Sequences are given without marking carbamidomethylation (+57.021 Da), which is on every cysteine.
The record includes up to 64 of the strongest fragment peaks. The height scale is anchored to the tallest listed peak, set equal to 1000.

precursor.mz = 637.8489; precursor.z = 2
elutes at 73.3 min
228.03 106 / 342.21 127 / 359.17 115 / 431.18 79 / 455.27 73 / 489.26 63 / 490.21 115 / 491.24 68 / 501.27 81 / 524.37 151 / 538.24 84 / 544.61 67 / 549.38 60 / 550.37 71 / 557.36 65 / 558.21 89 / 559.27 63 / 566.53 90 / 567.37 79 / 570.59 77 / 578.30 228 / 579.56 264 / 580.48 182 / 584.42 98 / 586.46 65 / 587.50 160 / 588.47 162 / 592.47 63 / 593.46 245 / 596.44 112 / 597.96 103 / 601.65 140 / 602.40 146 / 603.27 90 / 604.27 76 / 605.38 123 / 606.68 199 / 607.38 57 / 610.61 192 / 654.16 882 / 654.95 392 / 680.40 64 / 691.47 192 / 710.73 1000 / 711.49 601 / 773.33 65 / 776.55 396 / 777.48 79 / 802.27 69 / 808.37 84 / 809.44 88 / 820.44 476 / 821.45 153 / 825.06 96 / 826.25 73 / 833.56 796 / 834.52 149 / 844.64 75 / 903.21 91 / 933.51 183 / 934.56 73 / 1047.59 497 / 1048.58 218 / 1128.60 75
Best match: VQNIEIFFHK (0.99)
Modifications: none
Chemical formula: C61H91N15O15
Monoisotopic mass: 1273.6819 Da
Error: +1.1 ppm
Bond coverage: 8 of 9
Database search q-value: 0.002
Protein: Phospholipid/glycerol acyltransferase domain-containing protein (mhp652, Q5ZZQ5)
Position in protein: 205-214
Measured neutral mass: 1273.683 Da
Residues the ladder does not order: F8-H9
Annotation: y8 = 1047.59, y6 = 820.44, y4 = 578.30, y8 isotope = 1048.58, y5 = 691.47, y7 = 933.51, y9++ = 588.47, y6 isotope = 821.45, y8++ = 524.37, b3 = 342.21, b2 = 228.03, b5 = 584.42, y3 = 431.18, b9 = 1128.60, b7 = 844.64, b4 = 455.27, y7 isotope = 934.56, b6-NH3 = 680.40

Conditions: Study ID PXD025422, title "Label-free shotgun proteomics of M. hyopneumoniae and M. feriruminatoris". The study's record names Mesomycoplasma hyopneumoniae 232 and Mycoplasma feriruminatoris. Sample details: strain: 232; material: cells; medium: Hayflick medium without glucose with 0.5% sodium pyruvate; time: 48 h growth. The enzyme used for digestion was trypsin. The measurements used LTQ Orbitrap Velos as the mass spectrometer and CID for fragmentation. MS2 resolution: low (0.5 m/z tolerance).